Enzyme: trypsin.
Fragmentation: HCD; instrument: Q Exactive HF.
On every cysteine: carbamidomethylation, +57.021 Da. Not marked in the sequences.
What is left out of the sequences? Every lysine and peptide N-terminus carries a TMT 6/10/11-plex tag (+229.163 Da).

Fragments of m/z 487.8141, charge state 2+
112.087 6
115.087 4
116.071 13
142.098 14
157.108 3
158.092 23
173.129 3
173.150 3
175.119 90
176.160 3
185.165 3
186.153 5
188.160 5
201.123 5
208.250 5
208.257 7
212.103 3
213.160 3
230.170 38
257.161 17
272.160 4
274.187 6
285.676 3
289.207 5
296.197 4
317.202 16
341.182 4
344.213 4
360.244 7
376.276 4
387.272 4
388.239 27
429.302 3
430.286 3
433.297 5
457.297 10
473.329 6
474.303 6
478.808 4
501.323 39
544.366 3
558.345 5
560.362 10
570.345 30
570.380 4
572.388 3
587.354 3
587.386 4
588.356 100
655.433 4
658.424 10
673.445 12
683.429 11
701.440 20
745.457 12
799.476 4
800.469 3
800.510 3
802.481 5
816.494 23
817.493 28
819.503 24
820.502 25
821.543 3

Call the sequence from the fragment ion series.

Taking the precursor at m/z 487.8141 with its charge of 2+, we get a neutral mass of 973.614 Da.

For the y series, read from the C-terminus and start from water plus a proton (19.018):
y1 175.119: +156.101 = R
y2 274.187: +99.068 = V
y3 387.272: +113.085 = L/I
y4 474.303: +87.031 = S
y5 587.386: +113.083 = L/I
y6 658.424: +71.038 = A
End of the y ladder to MH+: 316.20 = S with the terminal +229.16

Stepping through the b ions from the N-terminus, beginning from a proton (1.007):
b1 317.202: +316.195 = S with the terminal +229.16
b2 388.239: +71.037 = A
b3 501.323: +113.084 = L/I
b4 588.356: +87.033 = S
b5 701.440: +113.084 = L/I
b6 800.510: +99.070 = V
Subtracting water and the last b ion from MH+: 156.10 = R

The match is SALSIVR (calculated mass 973.612 Da). The masses do not tell L from I, so that choice is not read from the ladders.

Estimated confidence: 0.99
Fragment assignments: 112.09: R-NH3 immonium; 157.11: y1-H2O; 158.09: y1-NH3; 173.13: internal LS-CO; 175.12: y1; 185.17: internal IV-CO; 201.12: internal LS; 213.16: internal IV; 230.17: intact tag; 257.16: y2-NH3; 272.16: internal ALS; 274.19: y2; 289.21: a1; 317.20: b1; 360.24: a2; 387.27: y3; 388.24: b2; 473.33: a3; 474.30: y4; 478.81: precursor-H2O(2+); 501.32: b3; 560.36: a4; 570.35: b4-H2O; 587.39: y5; 588.36: b4; 658.42: y6; 673.45: a5; 683.43: b5-H2O; 701.44: b5; 800.51: b6